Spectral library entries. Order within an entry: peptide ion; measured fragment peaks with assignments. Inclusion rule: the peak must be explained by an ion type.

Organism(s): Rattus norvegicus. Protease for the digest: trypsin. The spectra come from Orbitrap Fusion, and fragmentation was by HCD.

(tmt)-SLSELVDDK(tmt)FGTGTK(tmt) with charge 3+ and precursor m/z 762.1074
120.0806 14 imm. F
230.1701 100 tag ion
289.2073 9 a1
317.2023 22 b1
376.2763 34 y1
402.2914 7 a2
430.2866 12 b2
477.3221 3 y2
517.3184 10 b3
534.3454 9 y3
598.8740 24 y7++
618.3665 6 y4-NH3
628.3505 4 b4-H2O
635.3936 7 y4
646.3613 25 b4
656.3876 19 y8++
692.4145 17 y5
713.9006 4 y9++
723.4188 3 b9++
756.1010 8 p-H2O+++
759.4449 20 b5
819.9785 6 y11++
839.4821 11 y6
858.5140 8 b6
928.0159 4 y13++
973.5409 13 b7
984.5531 5 y14++
1088.5665 21 b8
1426.7876 3 y9
Confidence: 99%